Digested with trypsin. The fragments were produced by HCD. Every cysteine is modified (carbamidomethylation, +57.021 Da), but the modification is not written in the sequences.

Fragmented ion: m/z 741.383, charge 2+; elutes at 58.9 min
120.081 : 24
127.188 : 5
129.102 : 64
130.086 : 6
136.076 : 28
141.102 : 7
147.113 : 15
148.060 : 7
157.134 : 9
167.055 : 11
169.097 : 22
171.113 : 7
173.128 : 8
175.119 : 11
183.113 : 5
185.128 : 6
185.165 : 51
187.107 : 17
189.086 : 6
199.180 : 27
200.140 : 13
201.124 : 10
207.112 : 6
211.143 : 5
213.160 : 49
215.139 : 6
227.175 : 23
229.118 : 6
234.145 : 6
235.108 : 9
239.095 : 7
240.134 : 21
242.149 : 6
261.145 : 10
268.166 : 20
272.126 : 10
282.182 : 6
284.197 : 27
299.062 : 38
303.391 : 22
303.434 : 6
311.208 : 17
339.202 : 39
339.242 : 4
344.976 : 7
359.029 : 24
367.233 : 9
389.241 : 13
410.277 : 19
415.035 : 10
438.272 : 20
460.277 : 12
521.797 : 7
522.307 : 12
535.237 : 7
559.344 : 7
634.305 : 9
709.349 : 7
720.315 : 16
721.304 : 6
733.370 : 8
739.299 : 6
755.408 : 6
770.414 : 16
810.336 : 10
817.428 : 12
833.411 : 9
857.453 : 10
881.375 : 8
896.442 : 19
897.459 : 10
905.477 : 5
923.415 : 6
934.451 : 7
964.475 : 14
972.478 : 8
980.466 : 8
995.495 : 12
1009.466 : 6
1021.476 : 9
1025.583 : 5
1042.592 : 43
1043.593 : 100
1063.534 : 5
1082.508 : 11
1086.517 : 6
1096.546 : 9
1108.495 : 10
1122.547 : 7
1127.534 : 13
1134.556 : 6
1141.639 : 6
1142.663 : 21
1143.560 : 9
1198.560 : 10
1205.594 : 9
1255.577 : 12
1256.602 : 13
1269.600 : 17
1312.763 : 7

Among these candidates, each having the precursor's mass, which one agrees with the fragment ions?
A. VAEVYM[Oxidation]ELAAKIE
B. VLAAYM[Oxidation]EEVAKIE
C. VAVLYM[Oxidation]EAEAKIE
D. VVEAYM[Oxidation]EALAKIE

B. Match counts for b and y ions: 5 for A, 13 for B, 5 for C and 4 for D.

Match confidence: 99%
Interpreted peaks:
185.165	a2
213.160	b2
136.076	imm Y
284.197	b3
1269.600	y11
964.475	y8
1127.534	y9
389.241	y3
460.277	y4
817.428	y7
261.145	y2
1198.560	y10
148.060	y1
559.344	y5
923.415	b8
1063.534	y9-CH4SO